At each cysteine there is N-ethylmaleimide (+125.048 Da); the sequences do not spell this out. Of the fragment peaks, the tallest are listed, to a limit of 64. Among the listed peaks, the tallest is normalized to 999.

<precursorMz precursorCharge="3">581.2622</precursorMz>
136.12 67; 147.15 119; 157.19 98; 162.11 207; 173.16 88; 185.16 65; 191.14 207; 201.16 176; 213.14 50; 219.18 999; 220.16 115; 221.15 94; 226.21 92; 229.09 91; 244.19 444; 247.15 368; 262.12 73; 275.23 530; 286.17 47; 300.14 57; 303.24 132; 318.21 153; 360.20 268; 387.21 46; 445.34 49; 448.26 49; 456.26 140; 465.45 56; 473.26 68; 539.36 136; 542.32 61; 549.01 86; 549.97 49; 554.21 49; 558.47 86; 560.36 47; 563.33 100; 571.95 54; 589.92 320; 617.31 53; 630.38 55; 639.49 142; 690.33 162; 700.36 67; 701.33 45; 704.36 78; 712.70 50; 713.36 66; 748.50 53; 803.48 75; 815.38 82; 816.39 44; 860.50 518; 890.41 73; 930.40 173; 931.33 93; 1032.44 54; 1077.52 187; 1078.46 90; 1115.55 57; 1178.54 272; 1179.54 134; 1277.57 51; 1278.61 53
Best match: (+42.01)-GFAFVTFDDHDSVDK [0.75]; alternatively something unlisted [0.25]
Neutral mass: 1740.765 Da
Assignments: y1 147.15, a2 219.18, b2-18 229.09, y2-18 244.19, b2 247.15, y2 262.12, b3-18 300.14, b3 318.21, y9^3 360.20, y4 448.26, y9^2 539.36, y5 563.33, y10^2 589.92, y11-18^2 630.38, y11^2 639.49, y6 700.36, y13^2 748.50, y7 815.38, y7 isotope 816.39, y8 930.40, y8 isotope 931.33, y9 1077.52, y9 isotope 1078.46, y10 1178.54, y11 1277.57

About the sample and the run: Species in the dataset: Homo sapiens and Mus musculus. Sample conditions: extract: in-gel tryptic digest. Protease used: trypsin. How were the spectra acquired? On Orbitrap Fusion Lumos, using HCD. Fragment masses are of low resolution, good to about 0.5 m/z.